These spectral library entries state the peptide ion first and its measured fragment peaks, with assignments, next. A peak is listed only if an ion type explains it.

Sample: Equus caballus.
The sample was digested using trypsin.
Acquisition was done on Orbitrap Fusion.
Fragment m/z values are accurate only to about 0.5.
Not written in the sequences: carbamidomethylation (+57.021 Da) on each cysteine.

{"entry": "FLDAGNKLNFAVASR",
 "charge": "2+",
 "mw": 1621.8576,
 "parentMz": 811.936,
 "peaks": [[503.50, 19.4, "y9^2 or y5"], [624.57, 100.0, "y12^2"], [682.15, 46.1, "y13^2"], [764.42, 45.3, "y7"], [765.33, 19.5, "y7+i"], [803.13, 98.3, "parent-18^2"], [877.54, 52.3, "y8"], [1005.47, 27.8, "y9"], [1174.64, 24.0, "b11-17"], [1176.63, 21.3, "y11"]]}
Assignment confidence: 99%

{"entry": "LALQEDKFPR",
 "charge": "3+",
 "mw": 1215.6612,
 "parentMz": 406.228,
 "peaks": [[185.13, 8.6, "b2"], [331.84, 4.2, "y5^2"], [460.46, 5.3, "y7^2"], [517.09, 100.0, "y8^2"], [552.29, 18.9, "y9^2"]]}
Assignment confidence: 99%

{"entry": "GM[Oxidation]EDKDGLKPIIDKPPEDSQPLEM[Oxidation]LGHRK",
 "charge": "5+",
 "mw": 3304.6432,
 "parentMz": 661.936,
 "peaks": [[497.31, 3.8, "y4"], [584.09, 26.3, "y15^3"], [692.22, 10.7, "b6"], [693.23, 6.2, "b6+i"], [702.93, 19.3, "y18^3"], [715.24, 10.8, "b13^2"], [772.98, 100.0, "y20^3"], [779.11, 21.2, "b14^2"], [862.35, 17.2, "b8"], [863.34, 8.8, "b8+i"], [875.63, 25.4, "y15^2"], [990.47, 12.2, "b9"], [991.40, 5.5, "b9+i"]]}
Assignment confidence: 99%